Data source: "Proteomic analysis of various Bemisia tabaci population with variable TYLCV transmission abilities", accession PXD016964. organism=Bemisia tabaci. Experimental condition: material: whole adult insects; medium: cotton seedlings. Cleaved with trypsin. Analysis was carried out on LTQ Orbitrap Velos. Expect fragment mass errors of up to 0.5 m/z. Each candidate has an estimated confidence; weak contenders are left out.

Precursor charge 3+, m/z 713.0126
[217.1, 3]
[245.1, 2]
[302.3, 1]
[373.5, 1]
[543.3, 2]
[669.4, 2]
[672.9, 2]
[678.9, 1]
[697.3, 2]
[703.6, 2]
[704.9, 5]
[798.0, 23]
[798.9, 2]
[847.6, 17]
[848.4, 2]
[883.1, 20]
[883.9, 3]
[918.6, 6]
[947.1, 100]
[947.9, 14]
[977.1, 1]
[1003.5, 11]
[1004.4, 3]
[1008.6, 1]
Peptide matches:
  MLGAAVWSADLDDIRNIC[Methylthio]K	90%
Modified residues: methylthio (MMTS) blocking on C18 | Theoretical neutral mass: 2136.0166 Da | Error: -0.3 ppm | Intensity explained: 84% | Cleavages seen: 7 of 18 | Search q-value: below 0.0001 | Precursor neutral mass: 2136.016 Da | Stretches of unproven order: S8-K19
Assignments:
a2	217.1
b2	245.1
b6	543.3
y12++	704.9
y13++	798.0
y14++	847.6
y15++	883.1
y16++	918.6
y17++	947.1
y18++	1003.5